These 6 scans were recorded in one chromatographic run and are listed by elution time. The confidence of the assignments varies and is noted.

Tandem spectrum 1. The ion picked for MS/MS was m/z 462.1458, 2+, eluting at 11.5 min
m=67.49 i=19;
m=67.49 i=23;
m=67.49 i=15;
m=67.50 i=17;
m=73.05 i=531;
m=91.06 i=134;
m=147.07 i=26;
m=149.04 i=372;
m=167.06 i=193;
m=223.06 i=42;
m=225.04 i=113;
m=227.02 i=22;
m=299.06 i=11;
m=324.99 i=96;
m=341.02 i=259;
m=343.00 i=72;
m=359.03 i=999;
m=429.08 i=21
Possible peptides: no reliable match
Neutral mass: 922.277 Da

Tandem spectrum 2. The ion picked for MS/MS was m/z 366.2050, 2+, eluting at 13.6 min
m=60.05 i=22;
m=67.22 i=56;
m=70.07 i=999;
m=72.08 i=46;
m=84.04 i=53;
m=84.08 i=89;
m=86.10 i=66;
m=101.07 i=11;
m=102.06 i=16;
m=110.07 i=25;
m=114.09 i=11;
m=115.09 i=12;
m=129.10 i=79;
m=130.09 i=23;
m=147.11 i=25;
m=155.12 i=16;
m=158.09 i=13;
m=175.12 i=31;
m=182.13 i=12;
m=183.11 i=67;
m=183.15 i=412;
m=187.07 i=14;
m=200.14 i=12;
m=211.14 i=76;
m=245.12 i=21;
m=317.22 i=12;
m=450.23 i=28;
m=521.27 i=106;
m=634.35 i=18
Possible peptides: no reliable match
Neutral mass: 730.395 Da

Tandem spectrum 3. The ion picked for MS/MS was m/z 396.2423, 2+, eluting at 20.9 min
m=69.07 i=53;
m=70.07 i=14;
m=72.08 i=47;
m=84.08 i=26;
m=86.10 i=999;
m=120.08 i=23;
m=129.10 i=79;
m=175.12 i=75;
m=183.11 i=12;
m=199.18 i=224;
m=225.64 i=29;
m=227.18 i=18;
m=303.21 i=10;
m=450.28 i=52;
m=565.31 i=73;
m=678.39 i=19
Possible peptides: {"ILTFAAR": "40%"}
Neutral mass: 790.470 Da
What each peak is: 86.10 immonium L/I, 120.08 immonium F, 175.12 y_1, 199.18 a_2, 227.18 b_2, 565.31 y_5, 678.39 y_6

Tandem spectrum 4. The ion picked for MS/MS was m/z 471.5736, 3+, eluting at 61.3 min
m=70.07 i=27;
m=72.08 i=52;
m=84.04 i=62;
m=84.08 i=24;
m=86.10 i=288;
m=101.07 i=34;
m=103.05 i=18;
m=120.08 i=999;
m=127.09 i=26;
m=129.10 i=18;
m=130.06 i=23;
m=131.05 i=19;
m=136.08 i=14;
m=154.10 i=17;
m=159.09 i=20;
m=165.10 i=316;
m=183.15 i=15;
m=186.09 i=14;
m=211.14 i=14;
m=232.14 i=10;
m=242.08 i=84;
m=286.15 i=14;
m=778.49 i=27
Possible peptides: unknown
Neutral mass: 1411.699 Da

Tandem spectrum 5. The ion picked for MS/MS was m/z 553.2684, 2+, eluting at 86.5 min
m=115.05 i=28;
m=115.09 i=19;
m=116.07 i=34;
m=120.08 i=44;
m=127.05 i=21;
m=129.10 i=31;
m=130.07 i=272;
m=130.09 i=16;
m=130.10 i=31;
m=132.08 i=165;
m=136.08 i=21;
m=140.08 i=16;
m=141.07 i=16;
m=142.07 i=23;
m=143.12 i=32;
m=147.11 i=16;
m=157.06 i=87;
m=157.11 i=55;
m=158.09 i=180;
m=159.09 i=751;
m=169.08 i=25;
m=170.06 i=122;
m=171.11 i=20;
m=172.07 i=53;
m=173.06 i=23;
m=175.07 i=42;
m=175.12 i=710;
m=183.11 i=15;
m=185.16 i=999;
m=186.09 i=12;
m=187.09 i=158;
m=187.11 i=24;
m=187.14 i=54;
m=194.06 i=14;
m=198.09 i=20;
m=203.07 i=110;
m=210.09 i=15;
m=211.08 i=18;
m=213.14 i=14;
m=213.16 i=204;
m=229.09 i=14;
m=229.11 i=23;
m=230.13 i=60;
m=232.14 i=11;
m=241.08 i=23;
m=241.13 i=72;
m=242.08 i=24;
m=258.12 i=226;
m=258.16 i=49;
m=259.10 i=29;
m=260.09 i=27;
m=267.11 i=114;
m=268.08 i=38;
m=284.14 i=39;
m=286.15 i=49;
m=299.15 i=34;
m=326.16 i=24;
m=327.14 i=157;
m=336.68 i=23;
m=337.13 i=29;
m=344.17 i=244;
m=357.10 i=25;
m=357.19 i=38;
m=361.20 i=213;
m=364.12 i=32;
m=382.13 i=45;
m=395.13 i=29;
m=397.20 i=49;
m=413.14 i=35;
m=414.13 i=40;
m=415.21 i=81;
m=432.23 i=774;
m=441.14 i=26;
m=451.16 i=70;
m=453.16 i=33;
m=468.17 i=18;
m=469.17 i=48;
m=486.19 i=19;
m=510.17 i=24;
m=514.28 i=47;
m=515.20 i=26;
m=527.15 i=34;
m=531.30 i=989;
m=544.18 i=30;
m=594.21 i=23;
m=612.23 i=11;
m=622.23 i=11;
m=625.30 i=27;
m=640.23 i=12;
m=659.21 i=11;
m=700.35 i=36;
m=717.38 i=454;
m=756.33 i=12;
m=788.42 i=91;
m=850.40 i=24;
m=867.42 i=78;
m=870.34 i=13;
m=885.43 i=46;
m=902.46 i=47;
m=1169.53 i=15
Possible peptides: none found
Neutral mass: 1104.522 Da

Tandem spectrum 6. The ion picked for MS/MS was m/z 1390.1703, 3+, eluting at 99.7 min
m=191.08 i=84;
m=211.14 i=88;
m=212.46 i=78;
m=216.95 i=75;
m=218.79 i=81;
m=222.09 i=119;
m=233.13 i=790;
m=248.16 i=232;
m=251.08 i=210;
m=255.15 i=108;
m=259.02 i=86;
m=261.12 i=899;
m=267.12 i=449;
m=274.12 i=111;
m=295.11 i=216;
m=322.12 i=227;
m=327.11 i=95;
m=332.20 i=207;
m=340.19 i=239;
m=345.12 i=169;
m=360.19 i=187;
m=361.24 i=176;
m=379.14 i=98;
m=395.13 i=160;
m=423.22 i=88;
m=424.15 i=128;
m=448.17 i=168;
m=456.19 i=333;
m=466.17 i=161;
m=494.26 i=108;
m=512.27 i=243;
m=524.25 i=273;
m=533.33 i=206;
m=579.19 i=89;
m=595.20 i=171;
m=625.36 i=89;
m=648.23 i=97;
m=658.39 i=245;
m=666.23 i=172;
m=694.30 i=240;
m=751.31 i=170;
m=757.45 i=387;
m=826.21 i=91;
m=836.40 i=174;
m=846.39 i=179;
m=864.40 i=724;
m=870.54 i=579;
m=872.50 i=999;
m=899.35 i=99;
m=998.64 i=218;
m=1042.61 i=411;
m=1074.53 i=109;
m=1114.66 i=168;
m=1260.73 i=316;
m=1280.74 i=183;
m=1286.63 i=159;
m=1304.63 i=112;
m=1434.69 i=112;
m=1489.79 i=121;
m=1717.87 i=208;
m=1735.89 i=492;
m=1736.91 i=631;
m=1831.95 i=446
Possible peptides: no reliable match
Neutral mass: 4167.489 Da

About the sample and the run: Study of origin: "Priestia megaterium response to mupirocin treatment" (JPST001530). The sample was sourced from Priestia megaterium NBRC 15308 = ATCC 14581. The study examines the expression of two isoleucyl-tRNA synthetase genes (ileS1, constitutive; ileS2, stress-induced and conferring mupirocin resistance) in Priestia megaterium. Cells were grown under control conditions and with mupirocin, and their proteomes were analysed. Digestion enzyme: trypsin. Instrument = Q Exactive.